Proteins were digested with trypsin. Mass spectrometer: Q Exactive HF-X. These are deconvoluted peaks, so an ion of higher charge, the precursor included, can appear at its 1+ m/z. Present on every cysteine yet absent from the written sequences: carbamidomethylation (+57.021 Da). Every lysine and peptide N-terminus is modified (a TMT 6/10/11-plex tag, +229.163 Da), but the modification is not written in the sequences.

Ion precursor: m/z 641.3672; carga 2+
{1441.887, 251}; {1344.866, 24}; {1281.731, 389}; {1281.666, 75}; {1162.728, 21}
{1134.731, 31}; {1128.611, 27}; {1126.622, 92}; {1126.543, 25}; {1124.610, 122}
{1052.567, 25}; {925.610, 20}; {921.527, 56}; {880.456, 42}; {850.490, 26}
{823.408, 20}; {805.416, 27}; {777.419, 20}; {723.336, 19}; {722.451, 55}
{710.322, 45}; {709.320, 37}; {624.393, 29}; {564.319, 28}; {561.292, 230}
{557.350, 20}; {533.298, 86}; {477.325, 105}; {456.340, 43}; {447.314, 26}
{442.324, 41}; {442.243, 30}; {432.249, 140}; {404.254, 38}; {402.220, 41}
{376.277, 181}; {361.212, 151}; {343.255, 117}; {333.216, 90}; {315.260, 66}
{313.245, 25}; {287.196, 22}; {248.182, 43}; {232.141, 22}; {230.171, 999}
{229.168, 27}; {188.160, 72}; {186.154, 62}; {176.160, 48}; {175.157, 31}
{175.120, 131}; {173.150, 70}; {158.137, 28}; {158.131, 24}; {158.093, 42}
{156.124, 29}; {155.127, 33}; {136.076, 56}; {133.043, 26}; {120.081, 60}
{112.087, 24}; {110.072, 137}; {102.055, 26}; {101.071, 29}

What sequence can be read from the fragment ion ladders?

At charge 2+, a precursor m/z of 641.3672 gives a neutral mass of 1280.720 Da.

y series, reading in from the C-terminus, initial value water plus a proton (19.018):
y1 376.277: +357.259 = K(+229.16)
y2 477.325: +101.048 = T
y3 624.393: +147.068 = F
y5 850.490: +226.097 = a gap, perhaps E + P
y6 921.527: +71.037 = A
From the last y ion up to MH+: 360.20 = M with the terminal +229.16

b-ion series, N-terminus onward, starting at 1.007 (a proton):
b1 361.212: +360.205 = M with the terminal +229.16
b2 432.249: +71.037 = A
b3 561.292: +129.043 = E
b5 805.416: +244.124 = a gap, perhaps F + P, or L/I + M
MH+ - H2O - last b ion: 458.30 = a gap, perhaps K(+229.16) + T

The complement of y 624.393 lies 97.05 from b 561.292: P

Answer: the peptide is MAEPFTK, with calculated mass 1280.720 Da.

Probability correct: 99%
Peak annotations: [(230.17, "cleaved tag"), (1281.73, "p"), (561.29, "b3"), (376.28, "y1"), (361.21, "b1"), (432.25, "b2"), (477.33, "y2"), (333.22, "a1"), (533.30, "a3"), (120.08, "Imm-F"), (921.53, "y6"), (404.25, "a2"), (624.39, "y3"), (805.42, "b5"), (850.49, "y5"), (102.06, "Imm-E"), (777.42, "a5")]